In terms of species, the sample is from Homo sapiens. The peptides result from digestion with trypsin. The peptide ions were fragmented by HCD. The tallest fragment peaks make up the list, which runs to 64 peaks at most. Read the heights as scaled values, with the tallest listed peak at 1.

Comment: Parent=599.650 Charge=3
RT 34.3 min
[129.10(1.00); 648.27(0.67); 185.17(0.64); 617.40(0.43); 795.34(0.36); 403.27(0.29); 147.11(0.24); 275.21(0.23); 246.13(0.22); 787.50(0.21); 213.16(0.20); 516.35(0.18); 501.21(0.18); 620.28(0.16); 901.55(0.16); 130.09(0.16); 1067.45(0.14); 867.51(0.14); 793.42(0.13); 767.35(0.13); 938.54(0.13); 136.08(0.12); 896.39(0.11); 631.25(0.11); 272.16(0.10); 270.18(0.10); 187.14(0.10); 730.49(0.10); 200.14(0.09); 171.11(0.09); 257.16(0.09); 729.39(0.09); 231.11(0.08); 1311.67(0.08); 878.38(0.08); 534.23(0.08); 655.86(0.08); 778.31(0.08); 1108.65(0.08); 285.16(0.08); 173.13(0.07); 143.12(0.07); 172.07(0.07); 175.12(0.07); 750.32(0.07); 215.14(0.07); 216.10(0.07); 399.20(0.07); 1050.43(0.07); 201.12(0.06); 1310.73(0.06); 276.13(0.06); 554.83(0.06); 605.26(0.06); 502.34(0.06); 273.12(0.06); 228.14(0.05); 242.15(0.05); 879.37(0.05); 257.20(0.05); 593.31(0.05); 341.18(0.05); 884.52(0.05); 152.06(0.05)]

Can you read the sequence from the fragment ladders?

The precursor m/z of 599.650 at charge 3+ translates to a neutral mass of 1795.928 Da.

y ladder (C-terminus first), start = water + proton (19.018):
y1 147.11: +128.09 = K
y2 275.21: +128.10 = K
y? 403.27: +128.06 = a gap that fits Q, or A + G (order open)
y? 516.35: +113.08 = L/I
y? 617.40: +101.05 = T
y? 730.49: +113.09 = L/I
y? 787.50: +57.01 = G
y? 901.55: +114.05 = N
Taking the last y ion from MH+ leaves 895.39 = an unassigned stretch

Stepping through the b ions from the N-terminus, beginning from a proton (1.007):
b? 501.21: +500.20 = an unassigned stretch
b? 648.27: +147.06 = F
b? 795.34: +147.07 = F
b? 896.39: +101.05 = T
b? 1067.45: +171.06 = a gap that fits G + N (order open)

These singly charged ions give only part of the sequence: (500.20 Da)FFTNGLTL(128.06 Da)KK. L is written for L/I.

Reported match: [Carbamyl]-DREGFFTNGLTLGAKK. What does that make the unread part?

500.20: [Carbamyl]-DREG, 500.198 by calculation
128.06: GA, 128.059 by calculation
Total: 1795.922 Da calculated, 1795.928 Da from the precursor.

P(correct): 99%
Peak labels:
- 147.11: y1
- 275.21: y2
- 403.27: y4
- 516.35: y5
- 617.40: y6
- 730.49: y7
- 787.50: y8
- 901.55: y9
- 501.21: b4
- 648.27: b5
- 795.34: b6
- 896.39: b7
- 1067.45: b9
- 534.23: b9^2
- 129.10: y1-18
- 130.09: y1-17
- 257.20: y2-18
- 884.52: y9-17
- 631.25: b5-17
- 778.31: b6-17
- 878.38: b7-18
- 879.37: b7-17
- 1050.43: b9-17
- 620.28: a5
- 767.35: a6
- 143.12: internal-GL-28
- 171.11: internal-GL
- 172.07: internal-NG
- 187.14: internal-LT-28
- 200.14: internal-AK
- 215.14: internal-LT
- 216.10: internal-TN
- 242.15: internal-LGA
- 257.16: internal-GAK
- 272.16: internal-GLT
- 273.12: internal-TNG
- 285.16: internal-NGL